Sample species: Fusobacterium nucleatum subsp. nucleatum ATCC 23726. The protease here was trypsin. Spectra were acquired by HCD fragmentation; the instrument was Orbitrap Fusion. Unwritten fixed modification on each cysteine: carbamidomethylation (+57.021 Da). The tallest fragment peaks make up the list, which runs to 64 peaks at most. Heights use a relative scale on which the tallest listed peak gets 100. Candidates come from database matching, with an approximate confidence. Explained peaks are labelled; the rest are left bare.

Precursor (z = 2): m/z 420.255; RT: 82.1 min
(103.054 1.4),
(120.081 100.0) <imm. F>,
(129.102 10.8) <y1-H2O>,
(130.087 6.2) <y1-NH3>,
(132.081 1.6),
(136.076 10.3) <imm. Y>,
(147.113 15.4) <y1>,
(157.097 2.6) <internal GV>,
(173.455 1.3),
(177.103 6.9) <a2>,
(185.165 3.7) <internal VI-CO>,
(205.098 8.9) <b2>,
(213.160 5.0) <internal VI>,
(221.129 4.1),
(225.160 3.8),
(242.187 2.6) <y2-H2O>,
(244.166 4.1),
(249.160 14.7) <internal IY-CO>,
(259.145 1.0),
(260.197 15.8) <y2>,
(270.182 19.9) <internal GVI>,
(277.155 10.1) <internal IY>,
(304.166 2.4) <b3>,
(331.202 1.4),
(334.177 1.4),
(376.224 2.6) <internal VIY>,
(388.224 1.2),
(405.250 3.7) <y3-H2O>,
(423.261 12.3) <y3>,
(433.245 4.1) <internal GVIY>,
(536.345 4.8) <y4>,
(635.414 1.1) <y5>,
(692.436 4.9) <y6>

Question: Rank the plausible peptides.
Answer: FGVIYLK, very high, 99%

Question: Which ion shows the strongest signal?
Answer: m/z 120.081 is due to imm. F, that is, the immonium ion of phenylalanine.

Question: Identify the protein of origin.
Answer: YARHG domain-containing protein (HMPREF0397_1238, D5RDF3), residues 254 to 260.

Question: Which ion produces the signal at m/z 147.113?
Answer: The peak at m/z 147.113 is the ion y1, which here means the last residue (K), charge 1+.

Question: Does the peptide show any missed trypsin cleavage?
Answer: Zero missed sites.